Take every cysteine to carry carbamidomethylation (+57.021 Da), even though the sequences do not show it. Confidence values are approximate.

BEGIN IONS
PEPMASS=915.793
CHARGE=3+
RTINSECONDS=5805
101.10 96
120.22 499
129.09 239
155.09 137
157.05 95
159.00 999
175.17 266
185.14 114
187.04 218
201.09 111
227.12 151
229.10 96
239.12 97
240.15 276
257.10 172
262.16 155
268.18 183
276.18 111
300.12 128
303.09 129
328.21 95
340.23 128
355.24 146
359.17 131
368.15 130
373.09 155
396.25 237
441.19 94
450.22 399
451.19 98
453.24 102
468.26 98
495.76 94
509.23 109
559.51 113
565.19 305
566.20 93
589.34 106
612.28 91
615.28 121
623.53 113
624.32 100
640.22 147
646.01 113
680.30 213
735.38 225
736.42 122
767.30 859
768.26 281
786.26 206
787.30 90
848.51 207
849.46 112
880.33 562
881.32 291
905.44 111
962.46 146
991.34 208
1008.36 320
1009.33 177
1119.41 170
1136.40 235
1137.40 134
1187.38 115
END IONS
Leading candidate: EGWPGIKPEILGGFQQQLSDDFQR (prob. 0.99)
Calculated mass: 2744.3558 Da | Bonds covered: 12 of 23 | Order not shown by the fragments: E1-G2, P4-I6, K7-Q15
Peak identities: 120.22 = immonium F; 157.05 = y1-H2O; 159.00 = immonium W; 175.17 = y1; 187.04 = b2; 303.09 = y2; 373.09 = b3; 450.22 = y3; 451.19 = y3 13C; 565.19 = y4; 566.20 = y4 13C; 612.28 = a6; 640.22 = b6; 680.30 = y5; 767.30 = y6; 880.33 = y7; 881.32 = y7 13C; 1008.36 = y8; 1009.33 = y8 13C; 1119.41 = y9-NH3; 1136.40 = y9; 1137.40 = y9 13C; 1187.38 = y21²⁺

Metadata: The sample under study is from Salmonella phage SPN3US. Sample details: material: cells; medium: M9CA medium with glucose. Enzyme: trypsin. Which instrument? Orbitrap Fusion Lumos. The fragment scans are low resolution (about ±0.5 m/z).